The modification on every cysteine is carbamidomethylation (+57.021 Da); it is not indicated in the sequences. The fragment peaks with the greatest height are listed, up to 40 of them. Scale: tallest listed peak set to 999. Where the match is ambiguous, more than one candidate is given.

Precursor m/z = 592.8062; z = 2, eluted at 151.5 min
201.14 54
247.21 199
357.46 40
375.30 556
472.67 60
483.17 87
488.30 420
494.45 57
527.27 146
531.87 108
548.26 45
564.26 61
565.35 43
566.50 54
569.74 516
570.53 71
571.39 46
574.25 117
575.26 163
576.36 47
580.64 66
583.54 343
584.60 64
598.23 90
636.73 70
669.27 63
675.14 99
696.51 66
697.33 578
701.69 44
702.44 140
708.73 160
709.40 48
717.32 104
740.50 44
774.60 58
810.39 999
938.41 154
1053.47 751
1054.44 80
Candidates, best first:
1. [Gln->pyro-Glu]-QELEDVIKDI | 99%
Mods: cyclisation to pyroglutamate on the N-terminus | Chemical formula: C52H85N11O20 | Precursor mass error: +0.5 ppm | Intensity explained: 68% | Cleavages seen: 7 of 9 | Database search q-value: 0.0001 | Stretches of unproven order: Q1-E2, L3-E4
Peak annotations:
247.21: y2
375.30: y3
472.67: y8²⁺
483.17: b4
488.30: y4
527.27: b9²⁺
583.54: precursor-H2O²⁺
598.23: b5
669.27: a6
697.33: b6
702.44: y6
810.39: b7
938.41: b8
1053.47: b9
1054.44: b9 isotope

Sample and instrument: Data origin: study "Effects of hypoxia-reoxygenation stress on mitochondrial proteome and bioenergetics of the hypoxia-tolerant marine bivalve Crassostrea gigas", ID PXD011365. The sample comes from Magallana gigas. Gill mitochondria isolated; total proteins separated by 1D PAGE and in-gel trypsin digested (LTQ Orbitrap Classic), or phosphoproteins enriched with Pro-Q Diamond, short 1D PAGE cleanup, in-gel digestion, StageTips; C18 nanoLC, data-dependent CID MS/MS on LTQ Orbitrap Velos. Recorded for this sample: material: gill mitochondria; extract: phosphoprotein-enriched mitochondrial proteins. Protease: trypsin. Ion dissociation was performed by CID. MS2 resolution: low (0.5 m/z tolerance).